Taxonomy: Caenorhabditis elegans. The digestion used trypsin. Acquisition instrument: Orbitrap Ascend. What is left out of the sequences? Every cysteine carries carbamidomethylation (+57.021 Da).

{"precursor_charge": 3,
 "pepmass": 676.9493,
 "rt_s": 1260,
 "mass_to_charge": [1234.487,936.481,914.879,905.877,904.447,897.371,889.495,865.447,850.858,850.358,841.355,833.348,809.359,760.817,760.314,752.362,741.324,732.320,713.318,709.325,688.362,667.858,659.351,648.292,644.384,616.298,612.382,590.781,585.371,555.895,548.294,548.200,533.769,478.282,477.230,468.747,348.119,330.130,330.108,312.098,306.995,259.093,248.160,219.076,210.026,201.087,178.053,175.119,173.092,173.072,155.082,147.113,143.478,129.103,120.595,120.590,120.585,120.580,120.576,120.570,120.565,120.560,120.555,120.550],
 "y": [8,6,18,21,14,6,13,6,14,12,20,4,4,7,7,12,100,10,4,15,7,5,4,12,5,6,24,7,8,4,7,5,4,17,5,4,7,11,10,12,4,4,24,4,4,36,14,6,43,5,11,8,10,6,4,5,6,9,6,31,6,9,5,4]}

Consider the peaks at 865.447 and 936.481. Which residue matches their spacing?
A gap of 71.034 fits alanine (A), residue mass 71.037.

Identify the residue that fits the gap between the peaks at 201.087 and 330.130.
The peaks are 129.043 apart, matching glutamate (E) with residue mass 129.043.

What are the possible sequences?
AEEW[Dioxidation]GEDDEAIM[Oxidation]KNDTK, strong, 90%

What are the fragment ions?
m/z 147.113: y1
m/z 248.160: y2
m/z 477.230: y4
m/z 752.362: y6
m/z 865.447: y7
m/z 936.481: y8
m/z 468.747: y8++
m/z 590.781: y10++
m/z 648.292: y11++
m/z 741.324: y13++
m/z 850.358: y14++
m/z 914.879: y15++
m/z 201.087: b2
m/z 330.130: b3
m/z 548.200: b4
m/z 129.103: y1-H2O
m/z 688.362: y6-CH4SO
m/z 616.298: y11-CH4SO++
m/z 709.325: y13-CH4SO++
m/z 732.320: y13-H2O++
m/z 841.355: y14-H2O++
m/z 905.877: y15-H2O++
m/z 173.092: a2
m/z 259.093: internal EE
m/z 330.108: internal EW[Dioxidation]-H2O
m/z 348.119: internal EW[Dioxidation]
m/z 850.858: y14++ 13C

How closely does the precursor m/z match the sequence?
The calculated m/z comes out at 676.9495, for an error of -0.3 ppm.

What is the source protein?
Condensin complex subunit dpy-26 (dpy-26, G5EGE9), residues 505 to 521.

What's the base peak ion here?
That peak, m/z 741.324, is y13++: the last 13 residues (GEDDEAIMKNDTK), charge 2+.